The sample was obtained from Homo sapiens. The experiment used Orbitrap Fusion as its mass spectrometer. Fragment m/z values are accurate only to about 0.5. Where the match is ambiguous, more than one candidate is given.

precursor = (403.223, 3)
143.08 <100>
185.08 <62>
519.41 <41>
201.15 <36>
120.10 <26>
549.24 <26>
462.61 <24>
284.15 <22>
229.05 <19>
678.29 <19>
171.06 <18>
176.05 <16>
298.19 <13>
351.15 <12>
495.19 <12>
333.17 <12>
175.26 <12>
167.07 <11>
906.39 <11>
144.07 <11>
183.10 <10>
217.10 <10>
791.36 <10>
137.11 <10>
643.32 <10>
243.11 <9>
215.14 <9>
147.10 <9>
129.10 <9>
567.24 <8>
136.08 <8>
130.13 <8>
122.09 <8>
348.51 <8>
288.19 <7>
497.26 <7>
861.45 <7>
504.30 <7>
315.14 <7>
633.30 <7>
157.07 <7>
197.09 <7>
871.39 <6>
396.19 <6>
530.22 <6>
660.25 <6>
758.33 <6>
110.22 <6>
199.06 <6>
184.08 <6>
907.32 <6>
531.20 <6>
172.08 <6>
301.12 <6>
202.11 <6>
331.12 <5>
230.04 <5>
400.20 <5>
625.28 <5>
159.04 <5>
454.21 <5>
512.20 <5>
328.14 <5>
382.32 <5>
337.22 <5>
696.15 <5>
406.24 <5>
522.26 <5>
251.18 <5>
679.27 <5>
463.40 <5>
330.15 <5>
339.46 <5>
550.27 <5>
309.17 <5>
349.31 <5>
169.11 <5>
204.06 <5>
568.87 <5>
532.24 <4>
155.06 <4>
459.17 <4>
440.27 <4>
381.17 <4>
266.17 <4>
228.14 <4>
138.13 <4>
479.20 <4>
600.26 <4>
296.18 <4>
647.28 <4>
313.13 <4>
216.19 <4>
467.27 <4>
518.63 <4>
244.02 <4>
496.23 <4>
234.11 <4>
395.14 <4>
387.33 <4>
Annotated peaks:
| m/z | ion |
|---|---|
| 143.08 | a2 |
| 167.07 | y1-H2O |
| 171.06 | b2 |
| 176.05 | y2^2 |
| 185.08 | y1 |
| 284.15 | b3 |
| 333.17 | y2-H2O |
| 351.15 | y2 |
| 462.61 | y7^2 |
| 519.41 | y8^2 |
| 549.24 | y4-H2O |
| 567.24 | y4 |
Best hit: AVLDLESER[Label:13C(6)15N(4)]R[Label:13C(6)15N(4)] (near certain)
Modifications: a heavy SILAC label on R9 and a heavy SILAC label on R10; Chemical formula: C37[13C]12H86N8[15N]8O18; Backbone bonds with an ion: 5 of 9; From protein: Helicase-like transcription factor (HLTF, Q14527); Protein positions: 572-581; Organism: Homo sapiens; Observed mass: 1206.647 Da